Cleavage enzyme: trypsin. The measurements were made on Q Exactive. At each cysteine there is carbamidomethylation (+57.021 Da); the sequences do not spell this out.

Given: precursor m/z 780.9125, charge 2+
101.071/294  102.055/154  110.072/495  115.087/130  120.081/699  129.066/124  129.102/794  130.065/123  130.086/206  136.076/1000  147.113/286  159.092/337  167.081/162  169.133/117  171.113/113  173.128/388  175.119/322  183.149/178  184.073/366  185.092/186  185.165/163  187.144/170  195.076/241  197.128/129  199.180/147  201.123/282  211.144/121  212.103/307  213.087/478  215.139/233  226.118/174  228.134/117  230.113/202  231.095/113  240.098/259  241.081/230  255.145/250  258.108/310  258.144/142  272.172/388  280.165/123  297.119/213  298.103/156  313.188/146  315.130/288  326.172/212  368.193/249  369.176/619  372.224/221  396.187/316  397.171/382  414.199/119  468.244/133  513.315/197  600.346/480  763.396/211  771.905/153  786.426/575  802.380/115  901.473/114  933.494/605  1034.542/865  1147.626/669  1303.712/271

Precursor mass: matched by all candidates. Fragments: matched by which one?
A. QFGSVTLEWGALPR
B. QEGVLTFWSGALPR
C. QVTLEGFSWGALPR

Chosen: B (QEGVLTFWSGALPR).

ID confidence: 99%
Fragment assignments: 175.119 = y1 | 272.172 = y2 | 513.315 = y5 | 600.346 = y6 | 786.426 = y7 | 933.494 = y8 | 1034.542 = y9 | 1147.626 = y10 | 1303.712 = y12 | 258.108 = b2 | 315.130 = b3 | 414.199 = b4 | 255.145 = y2-NH3 | 240.098 = b2-H2O | 241.081 = b2-NH3 | 297.119 = b3-H2O | 298.103 = b3-NH3 | 396.187 = b4-H2O | 397.171 = b4-NH3 | 101.071 = a1 | 230.113 = a2 | 771.905 = prec-H2O^2 | 129.066 = int. GA | 183.149 = int. LP-CO | 187.144 = int. LT-CO | 197.128 = int. LT-H2O | 211.144 = int. LP | 215.139 = int. LT | 102.055 = Imm-E | 120.081 = Imm-F | 159.092 = Imm-W